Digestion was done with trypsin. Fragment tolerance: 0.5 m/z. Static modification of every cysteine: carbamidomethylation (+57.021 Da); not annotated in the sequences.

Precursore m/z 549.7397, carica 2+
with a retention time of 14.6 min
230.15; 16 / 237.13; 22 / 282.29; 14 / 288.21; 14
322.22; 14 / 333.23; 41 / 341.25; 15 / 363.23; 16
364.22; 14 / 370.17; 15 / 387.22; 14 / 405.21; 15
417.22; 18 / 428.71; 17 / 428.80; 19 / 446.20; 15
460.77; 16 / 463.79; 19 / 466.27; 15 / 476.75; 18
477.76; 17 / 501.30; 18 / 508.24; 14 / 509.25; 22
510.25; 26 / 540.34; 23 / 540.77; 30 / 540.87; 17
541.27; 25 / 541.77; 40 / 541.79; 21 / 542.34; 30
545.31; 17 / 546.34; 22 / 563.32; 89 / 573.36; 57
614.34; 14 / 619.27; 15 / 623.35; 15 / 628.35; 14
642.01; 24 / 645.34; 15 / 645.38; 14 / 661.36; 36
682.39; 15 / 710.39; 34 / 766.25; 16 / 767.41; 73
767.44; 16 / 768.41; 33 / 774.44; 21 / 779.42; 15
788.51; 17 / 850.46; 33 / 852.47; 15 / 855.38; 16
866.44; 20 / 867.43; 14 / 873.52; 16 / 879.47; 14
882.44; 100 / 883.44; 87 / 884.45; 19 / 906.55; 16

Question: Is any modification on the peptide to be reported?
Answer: Modifications to report: none.

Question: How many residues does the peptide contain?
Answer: 9 residues in total.

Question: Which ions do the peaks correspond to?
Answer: 282.29 = y4(2+); 333.23 = y2; 417.22 = y3-17; 540.77 = p-18(2+); 545.31 = y4-18; 546.34 = y4-17; 563.32 = y4; 710.39 = y5; 766.25 = b7; 767.41 = y6; 882.44 = y7

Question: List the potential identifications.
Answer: {"DTDGFETWK": "95%"}

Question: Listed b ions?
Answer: b7.